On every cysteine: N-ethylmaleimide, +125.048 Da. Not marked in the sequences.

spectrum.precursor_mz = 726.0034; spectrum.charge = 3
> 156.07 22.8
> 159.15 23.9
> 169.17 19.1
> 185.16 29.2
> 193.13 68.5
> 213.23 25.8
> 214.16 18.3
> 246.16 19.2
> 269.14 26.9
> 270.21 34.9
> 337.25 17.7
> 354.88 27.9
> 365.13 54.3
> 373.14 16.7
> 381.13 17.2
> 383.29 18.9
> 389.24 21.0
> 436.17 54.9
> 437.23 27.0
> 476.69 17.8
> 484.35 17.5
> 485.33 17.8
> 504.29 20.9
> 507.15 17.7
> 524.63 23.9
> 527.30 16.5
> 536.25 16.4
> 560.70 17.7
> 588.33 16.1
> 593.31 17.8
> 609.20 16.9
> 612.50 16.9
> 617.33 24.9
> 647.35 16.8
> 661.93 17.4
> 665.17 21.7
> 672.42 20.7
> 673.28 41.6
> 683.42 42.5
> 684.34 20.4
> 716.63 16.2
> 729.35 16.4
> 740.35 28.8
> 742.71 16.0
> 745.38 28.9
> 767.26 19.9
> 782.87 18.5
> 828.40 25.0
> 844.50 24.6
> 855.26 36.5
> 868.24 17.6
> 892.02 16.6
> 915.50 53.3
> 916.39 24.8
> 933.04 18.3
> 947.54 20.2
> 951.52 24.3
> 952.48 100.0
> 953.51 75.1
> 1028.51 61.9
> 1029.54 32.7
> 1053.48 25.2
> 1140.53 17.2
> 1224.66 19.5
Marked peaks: b4 365.13, y4 389.24, b5 436.17, y9^2 476.69, b6 507.15, y10^2 527.30, y5 536.25, y6 593.31, y7 740.35, y8 855.26, b20^2 951.52, y9 952.48, y9 iso1 953.51, y10 1053.48, y11 1140.53, b13 1224.66
Likeliest peptide: IGGDAATTVNNSTPDFGFGGQK + a sodium ion in place of a proton (+21.982 Da) (site open) (high, 90%)
Protein's organism: Homo sapiens

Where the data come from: Organisms in this study: Homo sapiens and Mus musculus. Sample details: extract: in-gel tryptic digest. The peptides result from digestion with trypsin. The instrument in this experiment was Orbitrap Fusion Lumos; ions were fragmented by HCD. Low-resolution MS/MS; allow 0.5 m/z on fragment masses.